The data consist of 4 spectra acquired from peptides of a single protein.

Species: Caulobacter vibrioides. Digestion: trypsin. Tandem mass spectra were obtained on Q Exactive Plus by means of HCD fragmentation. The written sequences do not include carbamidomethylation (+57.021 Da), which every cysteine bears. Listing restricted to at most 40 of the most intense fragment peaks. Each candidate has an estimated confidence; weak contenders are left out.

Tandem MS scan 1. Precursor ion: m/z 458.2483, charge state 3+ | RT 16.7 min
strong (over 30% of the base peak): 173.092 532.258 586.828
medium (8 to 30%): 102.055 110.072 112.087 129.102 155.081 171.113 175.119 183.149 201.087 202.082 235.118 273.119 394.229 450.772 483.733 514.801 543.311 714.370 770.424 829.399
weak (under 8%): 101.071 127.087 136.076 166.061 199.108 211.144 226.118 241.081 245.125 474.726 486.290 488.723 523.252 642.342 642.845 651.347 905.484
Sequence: AESGGAITNQLRR (99%)
Explained peaks: 175.12 (y1), 394.23 (y6++), 450.77 (y7++), 486.29 (y8++), 514.80 (y9++), 543.31 (y10++), 586.83 (y11++), 651.35 (y12++), 201.09 (b2), 770.42 (y6-NH3), 642.34 (y12-H2O++), 173.09 (a2), 202.08 (int(SGG)), 273.12 (int(SGGA)), 101.07 (imm Q), 102.06 (imm E), 112.09 (imm R-NH3), 642.85 (y12-H2O++ iso1)

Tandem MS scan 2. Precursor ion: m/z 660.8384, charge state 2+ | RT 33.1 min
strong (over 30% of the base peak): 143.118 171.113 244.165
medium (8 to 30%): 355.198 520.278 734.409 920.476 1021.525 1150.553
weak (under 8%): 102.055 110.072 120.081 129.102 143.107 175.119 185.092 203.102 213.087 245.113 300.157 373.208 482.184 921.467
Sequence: AVETGETIFEPK (99%)
Explained peaks: 244.17 (y2), 373.21 (y3), 520.28 (y4), 734.41 (y6), 920.48 (y8), 1021.53 (y9), 1150.55 (y10), 171.11 (b2), 300.16 (b3), 129.10 (y1-H2O), 355.20 (y3-H2O), 143.12 (a2), 102.06 (imm E), 120.08 (imm F)

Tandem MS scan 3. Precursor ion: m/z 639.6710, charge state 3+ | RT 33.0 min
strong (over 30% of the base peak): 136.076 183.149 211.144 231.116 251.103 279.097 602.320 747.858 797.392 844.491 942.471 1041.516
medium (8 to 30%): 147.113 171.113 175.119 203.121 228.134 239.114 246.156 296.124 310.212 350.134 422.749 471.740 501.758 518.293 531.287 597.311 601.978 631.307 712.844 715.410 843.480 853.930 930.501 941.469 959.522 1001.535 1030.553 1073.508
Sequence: IPIVADDYADPTKGSGAVK (99%)
Explained peaks: 147.11 (y1), 518.29 (y6), 844.49 (y9), 422.75 (y9++), 959.52 (y10), 1030.55 (y11), 597.31 (y12++), 747.86 (y15++), 797.39 (y16++), 853.93 (y17++), 601.98 (y18+++), 211.14 (b2), 1073.51 (b10), 183.15 (a2), 171.11 (int(VA)), 228.13 (int(GAV)), 251.10 (int(DY-CO)), 279.10 (int(DY)), 310.21 (int(PIV)), 350.13 (int(DYA)), 136.08 (imm Y)

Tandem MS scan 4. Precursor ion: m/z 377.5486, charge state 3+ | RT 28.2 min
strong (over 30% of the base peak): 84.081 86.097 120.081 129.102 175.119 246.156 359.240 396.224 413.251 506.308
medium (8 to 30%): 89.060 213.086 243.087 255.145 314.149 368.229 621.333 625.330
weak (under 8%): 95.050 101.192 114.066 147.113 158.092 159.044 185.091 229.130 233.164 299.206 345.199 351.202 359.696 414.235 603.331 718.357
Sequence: KLGNPDFLAR (99%)
Explained peaks: 175.12 (y1), 246.16 (y2), 359.24 (y3), 506.31 (y4), 621.33 (y5), 359.70 (y6++), 299.21 (b3), 413.25 (b4), 625.33 (b6), 158.09 (y1-NH3), 229.13 (y2-NH3), 603.33 (y5-H2O), 396.22 (b4-NH3), 185.09 (int(PD-CO)), 213.09 (int(PD)), 84.08 (imm K-NH3), 86.10 (imm L/I), 120.08 (imm F)

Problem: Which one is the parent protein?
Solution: Valine--tRNA ligase (valS, Q9A8N3).

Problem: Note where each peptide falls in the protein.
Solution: AESGGAITNQLRR (120-132), IPIVADDYADPTKGSGAVK (274-292), AVETGETIFEPK (394-405), KLGNPDFLAR (863-872).

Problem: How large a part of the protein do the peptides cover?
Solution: Coverage by residue: 54 of 906 (6%).